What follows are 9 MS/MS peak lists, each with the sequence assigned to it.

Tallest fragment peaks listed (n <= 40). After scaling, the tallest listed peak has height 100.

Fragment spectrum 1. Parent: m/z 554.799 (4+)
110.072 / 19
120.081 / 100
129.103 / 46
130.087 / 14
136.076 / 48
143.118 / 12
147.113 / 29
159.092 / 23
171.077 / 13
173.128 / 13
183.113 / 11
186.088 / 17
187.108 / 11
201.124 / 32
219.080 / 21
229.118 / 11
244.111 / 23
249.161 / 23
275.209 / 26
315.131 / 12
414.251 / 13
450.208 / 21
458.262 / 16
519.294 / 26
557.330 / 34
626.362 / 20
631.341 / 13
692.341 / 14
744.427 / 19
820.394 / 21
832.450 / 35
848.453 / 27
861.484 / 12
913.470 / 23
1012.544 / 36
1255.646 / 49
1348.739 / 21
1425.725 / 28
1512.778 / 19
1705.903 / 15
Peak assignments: 147.113 [y1]; 275.209 [y2]; 913.470 [y8]; 1012.544 [y9]; 1255.646 [y11]; 1512.778 [y14]; 458.262 [b4]; 557.330 [b5]; 848.453 [b8]; 129.103 [y1-H2O]; 130.087 [y1-NH3]; 187.108 [y3-NH3++]; 173.128 [int VT-CO]; 183.113 [int VT-H2O]; 201.124 [int VT]; 229.118 [int DI]; 244.111 [int GW]; 110.072 [H immonium]; 120.081 [F immonium]; 159.092 [W immonium]
Rank 1: KTDIVFSGLGWVTVHDADKK
Reliability: 99%
Other candidates: nothing close
Theoretical neutral mass: 2215.1637 Da
Neutral mass: 2215.167 Da
Order not fixed by the main ion series: K1-I4, S7-G8, G10-W11, T13-D18

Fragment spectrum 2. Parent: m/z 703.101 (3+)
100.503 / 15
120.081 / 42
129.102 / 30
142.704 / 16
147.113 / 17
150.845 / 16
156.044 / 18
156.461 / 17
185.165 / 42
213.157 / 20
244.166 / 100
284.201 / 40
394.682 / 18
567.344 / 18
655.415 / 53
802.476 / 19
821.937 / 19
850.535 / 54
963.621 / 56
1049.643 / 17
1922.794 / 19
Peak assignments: 147.113 [y1]; 244.166 [y2]; 655.415 [y6]; 802.476 [y7]; 213.157 [b2]; 284.201 [b3]; 850.535 [b8]; 963.621 [b9]; 129.102 [y1-H2O]; 185.165 [a2]; 120.081 [F immonium]
Rank 1: VLALKPDLIVTAAFGQILPK
Reliability: 90%
Other candidates: nothing close
Theoretical neutral mass: 2106.2816 Da
Neutral mass: 2106.281 Da
Order not fixed by the main ion series: V1-L2, L4-L8, V10-A13, G15-L18

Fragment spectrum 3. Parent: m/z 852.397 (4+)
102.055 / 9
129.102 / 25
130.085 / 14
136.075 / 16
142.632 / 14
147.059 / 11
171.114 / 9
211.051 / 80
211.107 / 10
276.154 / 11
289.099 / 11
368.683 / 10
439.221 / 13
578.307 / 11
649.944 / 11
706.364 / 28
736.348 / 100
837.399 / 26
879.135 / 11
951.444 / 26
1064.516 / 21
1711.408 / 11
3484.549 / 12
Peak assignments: 276.154 [y2]; 439.221 [y3]; 736.348 [y6]; 368.683 [y6++]; 837.399 [y7]; 951.444 [y8]; 1064.516 [y9]; 171.114 [b2]; 578.307 [b7]; 706.364 [b8]; 129.102 [y1-H2O]; 130.085 [y1-NH3]; 211.107 [y3-H2O++]; 289.099 [int NC[+71.0371]]; 102.055 [E immonium]; 136.075 [Y immonium]
Rank 1: LGGAAHAQPIKLDYC[+71.0371]SNC[+71.0371]NDELNTPEAYEK
Reliability: 90%
Other candidates: nothing close
Neutral mass: 3405.559 Da

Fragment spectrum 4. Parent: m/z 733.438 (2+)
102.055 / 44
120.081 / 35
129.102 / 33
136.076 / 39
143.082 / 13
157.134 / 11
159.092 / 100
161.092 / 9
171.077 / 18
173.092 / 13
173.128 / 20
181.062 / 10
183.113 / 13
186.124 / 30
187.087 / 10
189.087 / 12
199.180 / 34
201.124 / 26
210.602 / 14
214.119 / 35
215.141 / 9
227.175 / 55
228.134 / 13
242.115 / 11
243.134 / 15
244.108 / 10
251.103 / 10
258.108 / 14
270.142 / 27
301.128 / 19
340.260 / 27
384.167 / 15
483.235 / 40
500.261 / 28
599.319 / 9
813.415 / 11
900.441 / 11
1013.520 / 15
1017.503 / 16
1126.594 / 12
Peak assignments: 813.415 [y7]; 900.441 [y8]; 1013.520 [y9]; 1126.594 [y10]; 227.175 [b2]; 340.260 [b3]; 129.102 [y1-H2O]; 199.180 [a2]; 136.076 [Y immonium]
Rank 1: LLIILSPVGSYYK
Reliability: 90%
Other candidates: nothing close
Theoretical neutral mass: 1464.8592 Da
Neutral mass: 1464.861 Da
Order not fixed by the main ion series: P7-K13

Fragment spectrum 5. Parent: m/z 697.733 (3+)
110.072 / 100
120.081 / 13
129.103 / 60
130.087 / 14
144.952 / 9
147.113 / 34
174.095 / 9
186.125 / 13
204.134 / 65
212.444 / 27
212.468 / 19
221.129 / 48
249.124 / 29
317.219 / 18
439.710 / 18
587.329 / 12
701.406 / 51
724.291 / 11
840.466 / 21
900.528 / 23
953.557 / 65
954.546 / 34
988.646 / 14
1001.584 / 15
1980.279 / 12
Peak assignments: 147.113 [y1]; 204.134 [y2]; 317.219 [y3]; 701.406 [y7]; 900.528 [y9]; 1001.584 [y10]; 840.466 [b8]; 953.557 [b9]; 129.103 [y1-H2O]; 130.087 [y1-NH3]; 186.125 [y2-H2O]; 587.329 [y6-NH3]; 110.072 [H immonium]
Rank 1: AANRVNITIHTAKPGMVIGK
Reliability: 90%
Other candidates: nothing close
Theoretical neutral mass: 2090.1783 Da
Neutral mass: 2090.177 Da
Order not fixed by the main ion series: A1-T8, A12-K13, P14-V17

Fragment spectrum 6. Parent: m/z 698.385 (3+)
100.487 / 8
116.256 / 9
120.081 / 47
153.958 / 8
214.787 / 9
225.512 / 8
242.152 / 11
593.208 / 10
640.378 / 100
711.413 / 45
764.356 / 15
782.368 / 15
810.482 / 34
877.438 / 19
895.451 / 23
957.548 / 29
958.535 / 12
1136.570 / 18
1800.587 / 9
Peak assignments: 640.378 [y6]; 711.413 [y7]; 810.482 [y8]; 957.548 [y9]; 782.368 [b7]; 895.451 [b8]; 764.356 [b7-H2O]; 877.438 [b8-H2O]; 242.152 [int LQ]; 120.081 [F immonium]
Rank 1: HELDLSSILQFVAPGTPLR
Reliability: 90%
Other candidates: nothing close
Theoretical neutral mass: 2092.1317 Da
Neutral mass: 2092.133 Da
Order not fixed by the main ion series: H1-S7, L9-Q10, P14-R19

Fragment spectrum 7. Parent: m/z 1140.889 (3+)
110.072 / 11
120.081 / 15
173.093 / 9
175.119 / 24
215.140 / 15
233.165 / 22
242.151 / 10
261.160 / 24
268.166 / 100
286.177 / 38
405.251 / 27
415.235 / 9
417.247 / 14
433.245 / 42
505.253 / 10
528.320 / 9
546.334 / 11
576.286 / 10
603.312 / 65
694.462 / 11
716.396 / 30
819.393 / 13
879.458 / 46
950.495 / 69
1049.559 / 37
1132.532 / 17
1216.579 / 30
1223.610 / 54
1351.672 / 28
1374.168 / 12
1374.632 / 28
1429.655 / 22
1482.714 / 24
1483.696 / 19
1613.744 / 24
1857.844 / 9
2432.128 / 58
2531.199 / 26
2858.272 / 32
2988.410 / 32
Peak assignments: 175.119 [y1]; 417.247 [y3]; 603.312 [y5]; 716.396 [y6]; 879.458 [y7]; 950.495 [y8]; 1049.559 [y9]; 1223.610 [y10]; 1351.672 [y11]; 1482.714 [y12]; 1613.744 [y13]; 1132.532 [y19++]; 2432.128 [y21]; 1216.579 [y21++]; 2531.199 [y22]; 2988.410 [y26]; 173.093 [b2]; 286.177 [b3]; 433.245 [b4]; 546.334 [b5]; 268.166 [b3-H2O]; 415.235 [b4-H2O]; 528.320 [b5-H2O]; 405.251 [a4]; 215.140 [int TL]; 233.165 [int LF-CO]; 242.151 [int IQ]; 261.160 [int LF]; 505.253 [int PAHAQ]; 576.286 [int PAHAQA]; 110.072 [H immonium]; 120.081 [F immonium]
Rank 1: ATLFIQSEVPAHAQAGWMMQC[+71.0371]VAYIGELER
Reliability: 90%
Other candidates: nothing close
Neutral mass: 3419.645 Da

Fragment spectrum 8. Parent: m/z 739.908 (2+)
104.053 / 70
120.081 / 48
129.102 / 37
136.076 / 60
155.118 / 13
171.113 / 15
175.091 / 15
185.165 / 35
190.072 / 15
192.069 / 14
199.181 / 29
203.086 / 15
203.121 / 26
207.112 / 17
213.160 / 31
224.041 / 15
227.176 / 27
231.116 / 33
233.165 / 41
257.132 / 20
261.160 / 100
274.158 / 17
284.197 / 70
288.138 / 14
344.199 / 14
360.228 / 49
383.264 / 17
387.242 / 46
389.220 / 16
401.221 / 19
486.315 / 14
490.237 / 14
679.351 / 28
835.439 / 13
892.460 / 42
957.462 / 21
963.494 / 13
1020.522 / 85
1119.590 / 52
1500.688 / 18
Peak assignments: 679.351 [y7]; 835.439 [y9]; 892.460 [y10]; 963.494 [y11]; 1020.522 [y12]; 1119.590 [y13]; 261.160 [b2]; 360.228 [b3]; 233.165 [a2]; 171.113 [int IG]; 185.165 [int LV-CO]; 213.160 [int LV]; 120.081 [F immonium]; 136.076 [Y immonium]
Rank 1: FLVVGAGGVGGYIGGR
Reliability: 90%
Other candidates: nothing close
Theoretical neutral mass: 1477.8041 Da
Neutral mass: 1477.801 Da
Order not fixed by the main ion series: F1-L2, G8-V9, G10-R16

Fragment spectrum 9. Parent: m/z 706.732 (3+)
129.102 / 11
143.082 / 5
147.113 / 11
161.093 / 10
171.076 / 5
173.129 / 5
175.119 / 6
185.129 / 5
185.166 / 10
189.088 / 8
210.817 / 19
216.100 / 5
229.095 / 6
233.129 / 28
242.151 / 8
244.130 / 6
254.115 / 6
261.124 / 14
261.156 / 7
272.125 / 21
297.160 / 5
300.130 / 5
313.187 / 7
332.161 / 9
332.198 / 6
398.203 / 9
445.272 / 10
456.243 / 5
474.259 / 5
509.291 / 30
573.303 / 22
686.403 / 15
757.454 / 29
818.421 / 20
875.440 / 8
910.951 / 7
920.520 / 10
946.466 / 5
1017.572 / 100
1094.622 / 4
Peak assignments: 147.113 [y1]; 261.156 [y2]; 332.198 [y3]; 445.272 [y4]; 757.454 [y7]; 920.520 [y8]; 1017.572 [y9]; 509.291 [y9++]; 189.088 [b2]; 474.259 [b5]; 129.102 [y1-H2O]; 244.130 [y2-NH3]; 171.076 [b2-H2O]; 272.125 [b3-H2O]; 456.243 [b5-H2O]; 161.093 [a2]; 185.129 [int IA]; 216.100 [int TN]; 233.129 [int PY-CO]; 242.151 [int LQ]; 261.124 [int PY]; 313.187 [int ALQ]; 332.161 [int PYA]; 573.303 [int PYALQ]
Rank 1: TSTIALTNVTVPYALQIANK
Reliability: 90%
Other candidates: nothing close
Theoretical neutral mass: 2117.1732 Da
Neutral mass: 2117.174 Da
Order not fixed by the main ion series: T1-S2, T3-A5, L6-V11, A14-Q16

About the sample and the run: The sample originates from Bacillus subtilis subsp. subtilis str. 168. The enzyme used for digestion was trypsin. Acquired on Q Exactive.